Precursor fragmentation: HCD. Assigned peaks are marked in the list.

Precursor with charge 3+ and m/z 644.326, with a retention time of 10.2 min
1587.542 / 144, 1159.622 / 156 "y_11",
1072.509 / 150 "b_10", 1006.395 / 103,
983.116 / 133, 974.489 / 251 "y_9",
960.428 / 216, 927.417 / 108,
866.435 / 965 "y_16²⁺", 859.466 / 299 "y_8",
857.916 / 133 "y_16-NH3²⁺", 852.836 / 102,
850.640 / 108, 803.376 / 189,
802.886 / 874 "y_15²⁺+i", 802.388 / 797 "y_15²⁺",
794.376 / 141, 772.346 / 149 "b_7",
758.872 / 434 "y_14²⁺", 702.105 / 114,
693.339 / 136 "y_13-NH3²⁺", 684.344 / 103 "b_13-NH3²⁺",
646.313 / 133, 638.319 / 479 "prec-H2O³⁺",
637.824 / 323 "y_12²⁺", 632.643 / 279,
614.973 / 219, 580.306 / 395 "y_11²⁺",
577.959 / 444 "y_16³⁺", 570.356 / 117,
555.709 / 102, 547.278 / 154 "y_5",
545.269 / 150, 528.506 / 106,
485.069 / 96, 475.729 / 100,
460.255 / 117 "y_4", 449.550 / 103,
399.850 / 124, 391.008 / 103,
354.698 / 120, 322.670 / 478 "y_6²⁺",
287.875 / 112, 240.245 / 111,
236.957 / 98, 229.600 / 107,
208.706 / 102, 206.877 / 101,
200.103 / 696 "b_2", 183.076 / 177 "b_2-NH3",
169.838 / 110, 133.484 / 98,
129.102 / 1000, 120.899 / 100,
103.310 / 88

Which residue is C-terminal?
Arginine (R).

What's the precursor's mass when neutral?
The m/z less the proton mass (1.00728), all multiplied by 3, is 1929.956 Da.

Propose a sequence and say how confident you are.
AQKSNQN(+0.98)GKDSKPSSTPR
Confidence: very high, 99%